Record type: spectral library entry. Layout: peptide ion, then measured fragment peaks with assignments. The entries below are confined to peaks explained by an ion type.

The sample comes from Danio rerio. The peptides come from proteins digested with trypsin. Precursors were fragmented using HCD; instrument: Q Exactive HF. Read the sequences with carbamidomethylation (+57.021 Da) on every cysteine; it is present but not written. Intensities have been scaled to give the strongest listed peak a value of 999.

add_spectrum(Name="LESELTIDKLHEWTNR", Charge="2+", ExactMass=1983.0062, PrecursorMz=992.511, productMz=np.array([175.120, 215.139, 217.083, 243.135, 330.168, 390.210, 431.218, 441.201, 459.209, 554.289, 576.288, 655.332, 656.347, 673.345, 698.366, 705.334, 706.868, 763.409, 763.914, 842.393, 862.946, 871.444, 955.481, 956.483, 984.013, 1083.569, 1142.653, 1198.601, 1199.603, 1311.692, 1412.728]), RelativeIntensity=np.array([274, 291, 167, 428, 286, 202, 168, 233, 271, 125, 396, 193, 228, 186, 119, 325, 103, 280, 488, 801, 105, 158, 474, 533, 999, 414, 216, 661, 927, 226, 303]), label=["y1", "a2", "internal ES", "b2", "b3", "y3", "a4", "b4-H2O", "b4", "b5-H2O", "y4", "b6-H2O", "y10^2+", "b6", "y11-NH3^2+", "y5", "y11^2+", "y12^2+", "y12^2+ iso1", "y6", "y14-NH3^2+", "y14^2+", "y7", "y7 iso1", "parent-NH3^2+", "y8", "b10", "y9", "y9 iso1", "y10", "y11"])
Confidence: secure, 99%

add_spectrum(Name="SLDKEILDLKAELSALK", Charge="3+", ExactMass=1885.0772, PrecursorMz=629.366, productMz=np.array([129.103, 130.086, 147.113, 173.129, 201.124, 242.186, 400.233, 430.266, 486.809, 531.349, 573.288, 578.328, 660.396, 686.372, 713.416, 731.432, 799.457, 843.488, 843.993, 859.519, 914.480, 1027.565]), RelativeIntensity=np.array([999, 182, 272, 450, 228, 72, 77, 117, 225, 86, 69, 85, 128, 112, 76, 521, 84, 122, 184, 91, 251, 93]), label=["y1-H2O", "y1-NH3", "y1", "a2", "b2", "y2-H2O", "b7^2+", "y8^2+", "y9^2+", "y5", "b5", "b10^2+", "y6", "b6", "y7-H2O", "y7", "b7", "y15^2+", "y15^2+ iso1", "y8", "b8", "b9"])
Confidence: secure, 99%

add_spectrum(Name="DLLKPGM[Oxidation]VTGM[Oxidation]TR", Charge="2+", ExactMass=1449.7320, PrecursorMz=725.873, productMz=np.array([175.119, 201.124, 229.119, 242.187, 259.140, 314.210, 342.203, 401.186, 459.230, 480.226, 491.225, 517.270, 523.278, 546.763, 555.276, 567.350, 579.821, 581.275, 611.820, 636.361, 668.362, 693.876, 716.862, 820.396, 853.456, 884.400, 917.452, 963.434, 964.435, 981.450, 1045.544, 1109.547]), RelativeIntensity=np.array([19, 121, 563, 273, 15, 13, 162, 11, 36, 12, 97, 11, 148, 11, 226, 28, 28, 28, 38, 25, 31, 514, 39, 36, 290, 34, 999, 16, 17, 856, 53, 62]), label=["y1", "a2", "b2", "internal LK", "y2-NH3", "a3", "b3", "internal PGM[Oxidation]V", "y9-CH4SO^2+", "y4", "y9^2+", "y5-CH4SO", "y10-CH4SO^2+", "y10-NH3^2+", "y10^2+", "b5", "y11-CH4SO^2+", "y5", "y11^2+", "y12-CH4SO^2+", "y12^2+", "parent-CH4SO^2+", "parent-H2O^2+", "y8-CH4SO", "b8-NH3", "y8", "y9-CH4SO", "y9-H2O", "y9-NH3", "y9", "y10-CH4SO", "y10"])
Confidence: secure, 99%